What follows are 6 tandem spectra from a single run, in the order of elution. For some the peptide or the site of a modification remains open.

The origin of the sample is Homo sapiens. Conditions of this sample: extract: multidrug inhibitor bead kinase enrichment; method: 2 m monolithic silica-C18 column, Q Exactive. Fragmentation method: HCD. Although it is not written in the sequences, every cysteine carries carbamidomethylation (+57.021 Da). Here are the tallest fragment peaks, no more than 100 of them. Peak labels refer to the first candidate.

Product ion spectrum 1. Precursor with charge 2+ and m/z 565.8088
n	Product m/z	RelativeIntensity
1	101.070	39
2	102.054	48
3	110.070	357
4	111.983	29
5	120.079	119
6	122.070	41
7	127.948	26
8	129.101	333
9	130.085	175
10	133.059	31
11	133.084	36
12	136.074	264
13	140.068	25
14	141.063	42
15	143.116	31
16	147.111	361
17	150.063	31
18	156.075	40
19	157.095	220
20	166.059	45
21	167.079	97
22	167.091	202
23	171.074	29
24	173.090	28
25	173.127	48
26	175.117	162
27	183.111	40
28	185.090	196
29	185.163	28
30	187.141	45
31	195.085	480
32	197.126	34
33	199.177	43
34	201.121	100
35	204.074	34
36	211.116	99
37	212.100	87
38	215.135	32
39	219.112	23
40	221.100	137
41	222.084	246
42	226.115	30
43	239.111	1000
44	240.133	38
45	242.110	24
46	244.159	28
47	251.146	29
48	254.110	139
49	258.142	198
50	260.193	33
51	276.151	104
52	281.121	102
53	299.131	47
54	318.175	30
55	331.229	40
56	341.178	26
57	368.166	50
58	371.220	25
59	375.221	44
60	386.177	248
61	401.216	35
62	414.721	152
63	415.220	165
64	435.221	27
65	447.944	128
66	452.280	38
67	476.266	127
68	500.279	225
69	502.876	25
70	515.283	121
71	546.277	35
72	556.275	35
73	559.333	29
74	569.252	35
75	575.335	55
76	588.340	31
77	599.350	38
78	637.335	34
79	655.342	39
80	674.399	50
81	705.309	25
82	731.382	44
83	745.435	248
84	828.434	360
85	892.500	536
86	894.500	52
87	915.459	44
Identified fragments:
147.111 → y1
276.151 → y2
375.221 → y3
476.266 → y4
575.335 → y5
674.399 → y6
745.435 → y7
892.500 → y8
515.283 → y9²⁺
239.111 → b2
386.177 → b3
556.275 → b5
655.342 → b6
129.101 → y1-H2O
130.085 → y1-NH3
258.142 → y2-H2O
221.100 → b2-H2O
368.166 → b3-H2O
637.335 → b6-H2O
211.116 → a2
173.127 → internal VT-CO
183.111 → internal VT-H2O
201.121 → internal VT
219.112 → internal FA
318.175 → internal FAV
102.054 → immonium E
110.070 → immonium H
120.079 → immonium F
Best candidate: THFAVVTVEK
Conf.: very high

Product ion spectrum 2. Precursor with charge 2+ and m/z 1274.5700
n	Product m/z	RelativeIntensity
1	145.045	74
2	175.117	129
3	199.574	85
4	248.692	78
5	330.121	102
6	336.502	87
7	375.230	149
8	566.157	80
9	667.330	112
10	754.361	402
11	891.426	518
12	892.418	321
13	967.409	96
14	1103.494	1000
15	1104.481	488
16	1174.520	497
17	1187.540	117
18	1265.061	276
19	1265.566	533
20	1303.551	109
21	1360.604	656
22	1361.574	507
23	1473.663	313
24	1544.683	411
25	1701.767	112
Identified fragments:
175.117 → y1
375.230 → y3
667.330 → y5
754.361 → y6
891.426 → y7
1103.494 → y9
1174.520 → y10
1360.604 → y12
1473.663 → y13
1187.540 → b13
1265.061 → prec-H2O²⁺
1265.566 → prec-NH3²⁺
Best candidate: GSSAQEEASGVALGEAPDHSYESLR isolated at M+1
Conf.: high

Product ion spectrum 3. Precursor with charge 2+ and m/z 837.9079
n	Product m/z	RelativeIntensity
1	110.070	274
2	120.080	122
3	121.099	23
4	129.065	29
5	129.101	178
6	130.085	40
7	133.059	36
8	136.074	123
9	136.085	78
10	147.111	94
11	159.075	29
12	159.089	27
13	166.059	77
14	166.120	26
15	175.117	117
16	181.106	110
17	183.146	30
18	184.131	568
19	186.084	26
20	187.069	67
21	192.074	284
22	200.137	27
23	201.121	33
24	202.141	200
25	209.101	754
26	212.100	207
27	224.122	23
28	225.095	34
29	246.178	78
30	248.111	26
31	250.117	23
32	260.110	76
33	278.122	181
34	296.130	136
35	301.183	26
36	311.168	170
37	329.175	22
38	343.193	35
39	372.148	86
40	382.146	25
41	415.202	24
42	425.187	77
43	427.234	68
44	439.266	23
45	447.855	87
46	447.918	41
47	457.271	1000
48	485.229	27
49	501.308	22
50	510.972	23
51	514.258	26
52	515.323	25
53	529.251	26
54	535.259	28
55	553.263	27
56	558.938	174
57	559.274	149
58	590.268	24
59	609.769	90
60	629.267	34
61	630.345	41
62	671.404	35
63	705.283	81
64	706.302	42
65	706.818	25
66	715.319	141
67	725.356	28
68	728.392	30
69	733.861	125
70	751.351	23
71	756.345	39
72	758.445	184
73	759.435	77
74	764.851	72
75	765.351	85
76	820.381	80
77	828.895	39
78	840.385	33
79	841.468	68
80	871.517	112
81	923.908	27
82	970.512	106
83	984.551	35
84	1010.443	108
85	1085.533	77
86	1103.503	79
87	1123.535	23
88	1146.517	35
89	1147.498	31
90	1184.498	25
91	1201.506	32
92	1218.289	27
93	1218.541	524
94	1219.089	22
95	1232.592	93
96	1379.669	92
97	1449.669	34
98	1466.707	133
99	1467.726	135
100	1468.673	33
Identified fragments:
147.111 → y1
246.178 → y2
457.271 → y4
728.392 → y6
841.468 → y7
970.512 → y8
1085.533 → y9
1232.592 → y10
1379.669 → y11
1466.707 → y12
733.861 → y12²⁺
209.101 → b2
296.130 → b3
590.268 → b5
705.283 → b6
1103.503 → b9
1218.541 → b10
609.769 → b10²⁺
715.319 → b12²⁺
764.851 → b13²⁺
129.101 → y1-H2O
130.085 → y1-NH3
343.193 → y3-NH3
1449.669 → y12-NH3
725.356 → y12-NH3²⁺
278.122 → b3-H2O
425.187 → b4-H2O
1201.506 → b10-NH3
706.302 → b12-H2O²⁺
706.818 → b12-NH3²⁺
756.345 → b13-NH3²⁺
181.106 → a2
828.895 → prec-H2O²⁺
212.100 → internal PN
225.095 → internal HS
311.168 → internal PNV
514.258 → internal DELR
110.070 → immonium H
120.080 → immonium F
765.351 → b13²⁺ isotope
Best candidate: AHSFFDELRDPNVK
Conf.: very high

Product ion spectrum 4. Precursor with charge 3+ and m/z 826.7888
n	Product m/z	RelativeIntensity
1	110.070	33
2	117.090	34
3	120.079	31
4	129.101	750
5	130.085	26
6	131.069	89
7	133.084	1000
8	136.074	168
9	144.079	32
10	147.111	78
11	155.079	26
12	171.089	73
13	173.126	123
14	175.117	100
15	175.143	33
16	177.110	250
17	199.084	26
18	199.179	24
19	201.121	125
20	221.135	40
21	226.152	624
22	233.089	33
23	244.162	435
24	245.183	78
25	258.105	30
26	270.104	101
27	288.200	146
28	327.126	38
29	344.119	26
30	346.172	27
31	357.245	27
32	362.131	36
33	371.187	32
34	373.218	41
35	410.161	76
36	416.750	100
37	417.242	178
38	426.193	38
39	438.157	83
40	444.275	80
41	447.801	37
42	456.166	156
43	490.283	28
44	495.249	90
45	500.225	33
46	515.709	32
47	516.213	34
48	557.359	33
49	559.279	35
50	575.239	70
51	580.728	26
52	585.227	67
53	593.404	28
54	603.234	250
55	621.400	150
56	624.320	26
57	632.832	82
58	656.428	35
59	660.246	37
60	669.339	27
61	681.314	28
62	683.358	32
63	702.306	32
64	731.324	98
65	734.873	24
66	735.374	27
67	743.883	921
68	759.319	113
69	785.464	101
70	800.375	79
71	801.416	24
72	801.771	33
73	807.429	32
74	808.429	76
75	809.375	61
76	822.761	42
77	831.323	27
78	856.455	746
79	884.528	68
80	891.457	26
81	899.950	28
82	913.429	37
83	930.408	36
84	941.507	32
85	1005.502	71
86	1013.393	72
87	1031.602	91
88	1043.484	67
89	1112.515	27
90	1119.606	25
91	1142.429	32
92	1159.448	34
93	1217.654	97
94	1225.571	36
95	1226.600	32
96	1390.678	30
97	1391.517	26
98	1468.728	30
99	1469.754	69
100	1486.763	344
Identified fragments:
147.111 → y1
244.162 → y2
357.245 → y3
444.275 → y4
557.359 → y5
656.428 → y6
785.464 → y7
884.528 → y8
1031.602 → y9
1217.654 → y11
1486.763 → y14
743.883 → y14²⁺
856.455 → y16²⁺
129.101 → y1-H2O
130.085 → y1-NH3
226.152 → y2-H2O
734.873 → y14-H2O²⁺
735.374 → y14-NH3²⁺
270.104 → internal PGD
327.126 → internal PGDG
456.166 → internal PGDGE
495.249 → internal PKPGD
603.234 → internal PGDGEF
120.079 → immonium F
Best candidate: AENARPKPKPGDGEFVEVISLPK
Conf.: high

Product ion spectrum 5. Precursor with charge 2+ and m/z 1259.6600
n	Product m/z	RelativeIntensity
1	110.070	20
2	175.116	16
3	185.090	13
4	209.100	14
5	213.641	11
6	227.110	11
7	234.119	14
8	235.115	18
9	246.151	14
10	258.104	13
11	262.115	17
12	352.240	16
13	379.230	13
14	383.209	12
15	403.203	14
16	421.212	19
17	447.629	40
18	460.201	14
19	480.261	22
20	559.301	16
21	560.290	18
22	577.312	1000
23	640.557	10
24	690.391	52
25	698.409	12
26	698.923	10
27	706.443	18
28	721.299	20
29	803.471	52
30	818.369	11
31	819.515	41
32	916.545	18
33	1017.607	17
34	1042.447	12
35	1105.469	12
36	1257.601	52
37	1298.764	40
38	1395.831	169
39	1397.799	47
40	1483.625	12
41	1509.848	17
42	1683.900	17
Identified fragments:
175.116 → y1
246.151 → y2
383.209 → y3
480.261 → y4
577.312 → y5
690.391 → y6
803.471 → y7
1017.607 → y9
1298.764 → y12
1395.831 → y13
262.115 → b2
721.299 → b6
560.290 → y5-NH3
1105.469 → b10-NH3
234.119 → a2
209.100 → internal HA
235.115 → internal PH
258.104 → internal QE
379.230 → internal PPLA
403.203 → internal PPHA
110.070 → immonium H
Best candidate: NFTTQELSSNPPLATILIPPHAR isolated at M+1
Conf.: low
Lower-ranked matches: NFTTQELSSN[Deamidated]PPLATILIPPHAR (very low); NFTTQ[Deamidated]ELSSNPPLATILIPPHAR (very low)

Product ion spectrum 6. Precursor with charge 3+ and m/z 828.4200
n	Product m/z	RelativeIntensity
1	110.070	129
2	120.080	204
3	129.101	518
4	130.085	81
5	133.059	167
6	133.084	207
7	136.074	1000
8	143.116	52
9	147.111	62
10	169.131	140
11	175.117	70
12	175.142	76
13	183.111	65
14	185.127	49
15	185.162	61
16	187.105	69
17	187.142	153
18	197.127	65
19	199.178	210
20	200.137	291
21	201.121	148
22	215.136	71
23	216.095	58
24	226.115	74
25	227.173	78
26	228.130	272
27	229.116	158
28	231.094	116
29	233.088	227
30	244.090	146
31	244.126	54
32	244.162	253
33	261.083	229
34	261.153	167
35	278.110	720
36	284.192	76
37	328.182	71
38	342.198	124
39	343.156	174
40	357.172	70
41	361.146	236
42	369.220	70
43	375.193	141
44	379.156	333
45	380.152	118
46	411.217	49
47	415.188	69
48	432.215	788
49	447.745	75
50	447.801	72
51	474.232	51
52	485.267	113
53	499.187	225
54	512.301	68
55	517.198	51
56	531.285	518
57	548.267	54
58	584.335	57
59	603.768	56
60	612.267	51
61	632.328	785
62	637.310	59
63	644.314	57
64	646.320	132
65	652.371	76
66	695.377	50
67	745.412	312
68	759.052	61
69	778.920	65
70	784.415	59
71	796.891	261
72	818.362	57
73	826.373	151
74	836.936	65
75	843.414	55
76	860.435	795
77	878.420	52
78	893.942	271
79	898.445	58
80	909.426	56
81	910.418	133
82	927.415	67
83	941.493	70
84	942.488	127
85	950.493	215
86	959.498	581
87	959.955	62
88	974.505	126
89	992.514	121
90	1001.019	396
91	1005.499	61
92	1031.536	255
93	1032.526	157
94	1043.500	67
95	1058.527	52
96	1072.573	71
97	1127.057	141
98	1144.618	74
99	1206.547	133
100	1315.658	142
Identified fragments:
147.111 → y1
261.153 → y2
375.193 → y3
432.215 → y4
531.285 → y5
632.328 → y6
745.412 → y7
860.435 → y8
959.498 → y9
1315.658 → y12
778.920 → y14²⁺
893.942 → y16²⁺
950.493 → y17²⁺
1001.019 → y18²⁺
129.101 → y1-H2O
130.085 → y1-NH3
244.126 → y2-NH3
415.188 → y4-NH3
843.414 → y8-NH3
941.493 → y9-H2O
328.182 → internal IVD
357.172 → internal DQI
361.146 → internal YNT-H2O
379.156 → internal YNT
485.267 → internal LKDQ
136.074 → immonium Y
Best candidate: [Acetyl]-YYNTIDDLKDQIVDLTVGNNK
Conf.: high